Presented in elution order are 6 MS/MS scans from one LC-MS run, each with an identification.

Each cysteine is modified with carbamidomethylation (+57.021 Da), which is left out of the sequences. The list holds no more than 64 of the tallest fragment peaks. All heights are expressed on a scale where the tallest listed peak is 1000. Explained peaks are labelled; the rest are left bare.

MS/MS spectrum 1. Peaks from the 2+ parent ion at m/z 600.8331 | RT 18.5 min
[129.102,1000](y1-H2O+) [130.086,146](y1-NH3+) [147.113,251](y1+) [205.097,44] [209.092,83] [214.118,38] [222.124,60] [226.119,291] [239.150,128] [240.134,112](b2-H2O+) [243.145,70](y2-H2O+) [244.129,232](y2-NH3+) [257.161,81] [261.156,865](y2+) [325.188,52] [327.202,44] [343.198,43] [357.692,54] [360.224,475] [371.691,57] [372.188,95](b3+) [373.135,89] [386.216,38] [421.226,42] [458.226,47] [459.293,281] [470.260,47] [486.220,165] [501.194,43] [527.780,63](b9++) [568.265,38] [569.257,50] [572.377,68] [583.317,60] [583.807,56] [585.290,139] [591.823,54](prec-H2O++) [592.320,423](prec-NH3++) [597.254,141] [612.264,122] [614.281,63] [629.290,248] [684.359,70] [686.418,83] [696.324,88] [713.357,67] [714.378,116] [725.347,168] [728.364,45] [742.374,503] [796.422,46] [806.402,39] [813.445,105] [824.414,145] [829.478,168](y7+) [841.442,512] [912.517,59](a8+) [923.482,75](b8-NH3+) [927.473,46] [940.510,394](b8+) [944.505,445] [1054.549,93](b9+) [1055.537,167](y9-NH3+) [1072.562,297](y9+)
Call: KENIDININK, 90%
Source protein: SHSP domain-containing protein (KIW84_065183, A0A9D5A9S8)

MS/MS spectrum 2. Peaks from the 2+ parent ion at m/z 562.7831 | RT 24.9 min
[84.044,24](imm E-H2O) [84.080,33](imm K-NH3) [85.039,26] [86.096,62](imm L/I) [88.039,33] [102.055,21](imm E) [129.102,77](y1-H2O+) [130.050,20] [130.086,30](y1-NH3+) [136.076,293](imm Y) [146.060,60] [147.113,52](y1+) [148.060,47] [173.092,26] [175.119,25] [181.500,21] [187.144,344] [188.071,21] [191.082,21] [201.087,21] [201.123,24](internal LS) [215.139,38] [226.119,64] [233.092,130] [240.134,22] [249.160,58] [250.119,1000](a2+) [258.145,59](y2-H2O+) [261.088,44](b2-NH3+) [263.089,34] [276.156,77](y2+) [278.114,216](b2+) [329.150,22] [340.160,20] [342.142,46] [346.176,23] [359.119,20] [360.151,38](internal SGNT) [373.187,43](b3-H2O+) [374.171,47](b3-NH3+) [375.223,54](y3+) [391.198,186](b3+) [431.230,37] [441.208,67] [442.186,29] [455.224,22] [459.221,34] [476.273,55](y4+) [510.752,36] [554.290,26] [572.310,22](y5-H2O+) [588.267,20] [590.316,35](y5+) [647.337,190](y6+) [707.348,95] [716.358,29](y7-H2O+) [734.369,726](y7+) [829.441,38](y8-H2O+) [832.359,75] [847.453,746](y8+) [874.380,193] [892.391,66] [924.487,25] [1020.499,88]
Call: NYLSGNTVEK, 99%
Source protein: Translation elongation factor P/YeiP central domain-containing protein (KIW84_033927, A0A9D4Y1D4)

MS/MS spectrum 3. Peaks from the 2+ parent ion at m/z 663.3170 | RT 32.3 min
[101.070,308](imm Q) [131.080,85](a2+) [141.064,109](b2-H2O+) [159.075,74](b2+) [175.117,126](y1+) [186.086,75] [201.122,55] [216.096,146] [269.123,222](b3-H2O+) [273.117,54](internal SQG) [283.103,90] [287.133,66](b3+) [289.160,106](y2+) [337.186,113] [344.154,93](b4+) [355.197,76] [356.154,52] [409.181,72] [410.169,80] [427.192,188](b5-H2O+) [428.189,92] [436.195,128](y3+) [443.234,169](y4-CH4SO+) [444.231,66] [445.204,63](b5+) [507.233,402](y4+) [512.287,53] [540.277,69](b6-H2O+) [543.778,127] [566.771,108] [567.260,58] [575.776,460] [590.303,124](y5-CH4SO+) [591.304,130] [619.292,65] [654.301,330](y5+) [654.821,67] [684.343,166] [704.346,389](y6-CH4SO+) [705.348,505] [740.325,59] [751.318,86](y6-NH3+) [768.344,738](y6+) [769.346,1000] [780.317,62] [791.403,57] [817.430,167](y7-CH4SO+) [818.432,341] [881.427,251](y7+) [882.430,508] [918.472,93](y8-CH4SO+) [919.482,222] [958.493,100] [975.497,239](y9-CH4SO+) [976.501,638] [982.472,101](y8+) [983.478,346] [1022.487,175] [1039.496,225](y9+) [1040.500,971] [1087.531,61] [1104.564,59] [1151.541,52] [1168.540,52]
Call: ASQGTINFAM(ox)NR, 99%
Source protein: Saccharopine dehydrogenase NADP binding domain-containing protein (KIW84_074118, A0A9D4VRV3)

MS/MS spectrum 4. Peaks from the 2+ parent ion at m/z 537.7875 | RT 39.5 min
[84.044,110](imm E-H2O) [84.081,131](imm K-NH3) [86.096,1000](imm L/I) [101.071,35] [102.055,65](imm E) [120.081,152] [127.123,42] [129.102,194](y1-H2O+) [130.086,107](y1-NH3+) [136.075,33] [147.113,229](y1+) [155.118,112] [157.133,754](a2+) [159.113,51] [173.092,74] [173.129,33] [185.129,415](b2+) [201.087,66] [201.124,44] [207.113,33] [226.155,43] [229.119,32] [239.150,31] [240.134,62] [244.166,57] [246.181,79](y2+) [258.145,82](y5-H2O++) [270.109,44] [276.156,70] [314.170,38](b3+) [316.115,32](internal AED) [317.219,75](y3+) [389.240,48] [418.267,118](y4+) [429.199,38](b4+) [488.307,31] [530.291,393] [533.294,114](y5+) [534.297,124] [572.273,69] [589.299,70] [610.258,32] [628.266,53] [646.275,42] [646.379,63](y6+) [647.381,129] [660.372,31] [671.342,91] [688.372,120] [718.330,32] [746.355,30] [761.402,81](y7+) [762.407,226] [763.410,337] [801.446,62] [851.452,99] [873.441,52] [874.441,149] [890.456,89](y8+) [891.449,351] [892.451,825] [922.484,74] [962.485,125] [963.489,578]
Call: LAEDIDTAVK, 99%
Source protein: ATP-dependent zinc metalloprotease FTSH 2 (KIW84_072256, A0A9D4ZU44)

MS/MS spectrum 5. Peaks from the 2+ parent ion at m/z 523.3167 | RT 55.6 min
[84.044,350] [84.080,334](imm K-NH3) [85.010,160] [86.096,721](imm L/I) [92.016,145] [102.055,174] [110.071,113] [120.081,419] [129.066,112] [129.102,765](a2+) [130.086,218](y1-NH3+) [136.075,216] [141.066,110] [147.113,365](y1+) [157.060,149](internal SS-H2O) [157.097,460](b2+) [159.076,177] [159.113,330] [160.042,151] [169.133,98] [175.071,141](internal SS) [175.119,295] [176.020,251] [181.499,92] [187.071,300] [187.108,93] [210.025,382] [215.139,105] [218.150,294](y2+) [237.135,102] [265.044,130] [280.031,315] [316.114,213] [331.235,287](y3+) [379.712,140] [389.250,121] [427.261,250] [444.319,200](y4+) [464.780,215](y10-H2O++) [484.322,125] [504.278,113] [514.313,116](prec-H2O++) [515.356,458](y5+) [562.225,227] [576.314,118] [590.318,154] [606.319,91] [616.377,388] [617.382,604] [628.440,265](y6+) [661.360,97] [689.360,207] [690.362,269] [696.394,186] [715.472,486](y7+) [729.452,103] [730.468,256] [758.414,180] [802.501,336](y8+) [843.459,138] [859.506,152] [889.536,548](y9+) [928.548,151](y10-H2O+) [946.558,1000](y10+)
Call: VGSSSLALLAK, 99%
Source protein: Protein translocase subunit SecA (KIW84_052581, A0A9D5AFF7)

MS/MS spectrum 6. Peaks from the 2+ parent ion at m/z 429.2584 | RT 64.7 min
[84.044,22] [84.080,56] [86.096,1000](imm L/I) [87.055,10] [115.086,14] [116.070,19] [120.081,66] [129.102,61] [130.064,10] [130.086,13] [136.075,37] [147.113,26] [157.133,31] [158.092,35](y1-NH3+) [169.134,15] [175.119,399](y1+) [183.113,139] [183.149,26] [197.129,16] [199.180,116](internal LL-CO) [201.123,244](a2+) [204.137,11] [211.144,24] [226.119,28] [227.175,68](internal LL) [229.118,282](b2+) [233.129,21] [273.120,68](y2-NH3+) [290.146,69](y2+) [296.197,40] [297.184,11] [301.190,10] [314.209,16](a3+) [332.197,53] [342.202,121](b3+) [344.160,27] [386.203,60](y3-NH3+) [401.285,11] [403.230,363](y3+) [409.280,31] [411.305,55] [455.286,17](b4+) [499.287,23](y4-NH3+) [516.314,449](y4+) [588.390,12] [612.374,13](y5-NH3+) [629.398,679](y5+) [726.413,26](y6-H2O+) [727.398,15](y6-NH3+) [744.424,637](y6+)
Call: IDLLIDR, 99%

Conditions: Organism of origin: Lathyrus oleraceus. Sample conditions: material: chloroplast membrane fraction; extract: sucrose gradient membrane fraction, in-gel tryptic digest. Protein cleavage by trypsin. MS used: Orbitrap Eclipse.